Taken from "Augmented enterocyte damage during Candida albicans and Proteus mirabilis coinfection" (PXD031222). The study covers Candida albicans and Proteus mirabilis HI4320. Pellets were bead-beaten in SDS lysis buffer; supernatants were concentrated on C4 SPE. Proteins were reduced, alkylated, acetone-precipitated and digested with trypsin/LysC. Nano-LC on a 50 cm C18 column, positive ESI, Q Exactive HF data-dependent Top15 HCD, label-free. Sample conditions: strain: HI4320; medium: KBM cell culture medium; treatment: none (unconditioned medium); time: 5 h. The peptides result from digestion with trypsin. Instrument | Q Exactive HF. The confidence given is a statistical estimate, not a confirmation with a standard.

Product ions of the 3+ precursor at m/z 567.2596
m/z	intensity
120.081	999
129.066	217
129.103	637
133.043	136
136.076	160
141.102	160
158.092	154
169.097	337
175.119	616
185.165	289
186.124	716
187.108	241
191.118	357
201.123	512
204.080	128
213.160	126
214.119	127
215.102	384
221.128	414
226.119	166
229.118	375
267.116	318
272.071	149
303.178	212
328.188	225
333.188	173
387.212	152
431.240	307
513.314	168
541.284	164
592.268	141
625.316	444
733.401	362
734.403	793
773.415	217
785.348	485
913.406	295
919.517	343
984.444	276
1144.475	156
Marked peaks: 175.119 (y(1) +R), 303.178 (y(2) +Q), 431.240 (y(3) +Q), 625.316 (y(5) +GH), 785.348 (y(6) +C[+57.0215]), 913.406 (y(7) +Q), 984.444 (y(8) +A), 1144.475 (y(9) +C[+57.0215]), 215.102 (b(2) +VD), 328.188 (b(3) +I), 158.092 (y(1)-NH3), 187.108 (a(2)), 133.043 (imm(C(cam)))
Peptide: VDIVEC[+57.0215]AQC[+57.0215]GHQQR
Certainty: secure
Error: +0.2 ppm
Matched intensity: 31%
Bonds covered: 10 of 13
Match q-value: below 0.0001
Organism: Proteus mirabilis
Observed mass: 1698.757 Da
Residues the ladder does not order: V1-D2, V4-E5, G10-H11